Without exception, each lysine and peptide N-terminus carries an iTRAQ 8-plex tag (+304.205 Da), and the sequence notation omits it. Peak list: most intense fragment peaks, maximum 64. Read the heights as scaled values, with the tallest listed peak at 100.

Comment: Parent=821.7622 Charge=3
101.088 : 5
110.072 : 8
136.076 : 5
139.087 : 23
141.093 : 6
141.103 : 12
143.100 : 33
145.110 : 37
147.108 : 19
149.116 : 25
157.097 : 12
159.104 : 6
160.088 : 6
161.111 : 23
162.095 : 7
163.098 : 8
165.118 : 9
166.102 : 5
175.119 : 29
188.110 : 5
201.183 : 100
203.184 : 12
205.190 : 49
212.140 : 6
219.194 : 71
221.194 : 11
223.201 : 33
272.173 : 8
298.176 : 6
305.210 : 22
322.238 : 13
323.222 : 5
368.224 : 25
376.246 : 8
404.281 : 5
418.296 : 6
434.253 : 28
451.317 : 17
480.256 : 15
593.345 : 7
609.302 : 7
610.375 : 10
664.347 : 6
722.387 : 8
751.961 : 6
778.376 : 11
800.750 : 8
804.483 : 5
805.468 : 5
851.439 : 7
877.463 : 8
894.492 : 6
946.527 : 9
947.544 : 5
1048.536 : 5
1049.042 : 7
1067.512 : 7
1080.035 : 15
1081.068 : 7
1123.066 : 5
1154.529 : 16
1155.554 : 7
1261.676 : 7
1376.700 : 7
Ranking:
1) ETENVKSSEEIESAFR (99%)
Modifications: only the fixed ones; Monoisotopic mass: 2462.2750 Da; Backbone bonds with an ion: 11 of 15; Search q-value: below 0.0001; Source protein: Spectrin alpha chain, non-erythrocytic 1 (A0A3Q1EVZ1); Organism: Acanthochromis polyacanthus; Order taken from the database: T2-E3, S8-E9, S13-F15
Ion assignments:
y1 175.119
b1 434.253
y10 1154.529
y4 480.256
b4 778.376
y6 722.387
b5 877.463
y7 851.439
y5 609.302
y9 1067.512
b3 664.347

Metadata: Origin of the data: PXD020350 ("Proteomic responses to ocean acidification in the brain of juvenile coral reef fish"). Species: Acanthochromis polyacanthus. Sample details: material: whole brain; time: juvenile, 5 weeks old; extract: protein, tryptic peptides, SCX fractionated; mixed channels: control and elevated CO2 (short-term, long-term, inter-generational) for sensitive and tolerant parental phenotypes. The digesting enzyme was trypsin. The data come from Q Exactive HF.